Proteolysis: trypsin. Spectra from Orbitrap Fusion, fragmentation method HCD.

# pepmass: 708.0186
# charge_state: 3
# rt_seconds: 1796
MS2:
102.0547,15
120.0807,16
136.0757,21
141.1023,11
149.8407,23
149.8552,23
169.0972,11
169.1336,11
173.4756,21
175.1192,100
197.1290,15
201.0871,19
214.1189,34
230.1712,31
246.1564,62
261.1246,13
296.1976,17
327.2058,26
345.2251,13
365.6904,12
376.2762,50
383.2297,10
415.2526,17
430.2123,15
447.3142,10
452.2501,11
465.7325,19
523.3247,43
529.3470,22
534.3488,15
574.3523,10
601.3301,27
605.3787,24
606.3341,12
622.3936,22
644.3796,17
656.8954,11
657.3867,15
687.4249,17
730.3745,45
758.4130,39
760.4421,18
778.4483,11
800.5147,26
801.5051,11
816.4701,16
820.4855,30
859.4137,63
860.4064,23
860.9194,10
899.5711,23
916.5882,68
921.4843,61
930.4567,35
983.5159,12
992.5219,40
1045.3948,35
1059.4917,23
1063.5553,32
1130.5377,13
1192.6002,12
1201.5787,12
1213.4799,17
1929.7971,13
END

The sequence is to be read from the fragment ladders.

The precursor at m/z 708.0186 with charge 3+ has a neutral mass of 2121.034 Da.

y ladder, starting at 19.018 for water plus a proton, read from the C-terminus:
y1 175.1192: +156.1014 = R
y3 345.2251: +170.1059 = tentatively A + V, or G + L/I, order unknown
y5 529.3470: +184.1219 = tentatively A + L/I, order unknown
y6 644.3796: +115.0326 = D
y7 758.4130: +114.0334 = N
y8 921.4843: +163.0713 = Y
y9 992.5219: +71.0376 = A
y10 1063.5553: +71.0334 = A
y11 1192.6002: +129.0449 = E
MH+ minus the last y ion: 929.44 = unidentified residues

In the b series, reading runs from the N-terminus and begins at a proton (1.007):
b2 415.2526: +414.2453 = tentatively A + N, or G + Q, after taking off the terminal +229.16, order unknown
b3 601.3301: +186.0775 = W
b4 730.3745: +129.0444 = E
b5 859.4137: +129.0392 = E
b6 930.4567: +71.0430 = A
b7 1059.4917: +129.0350 = E
b8 1130.5377: +71.0460 = A
b9 1201.5787: +71.0410 = A

What the steps support is {414.2453}WEEAEAAYND{184.1219}{170.1059}R; they leave the rest open.

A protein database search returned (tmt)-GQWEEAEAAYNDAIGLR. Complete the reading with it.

- (tmt)-GQ: calculated 414.243, observed 414.2453
- AI: calculated 184.121, observed 184.1219
- GL: calculated 170.106, observed 170.1059
Its calculated mass is 2121.033 Da, and the precursor gives 2121.034.

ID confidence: secure
Identified fragments: {"y1": 175.1192, "y3": 345.2251, "y5": 529.3470, "y6": 644.3796, "y7": 758.4130, "y8": 921.4843, "y9": 992.5219, "y10": 1063.5553, "y11": 1192.6002, "b2": 415.2526, "b3": 601.3301, "b4": 730.3745, "b5": 859.4137, "b6": 930.4567, "b7": 1059.4917, "b8": 1130.5377, "b9": 1201.5787, "imm E": 102.0547, "imm Y": 136.0757, "whole tag": 230.1712}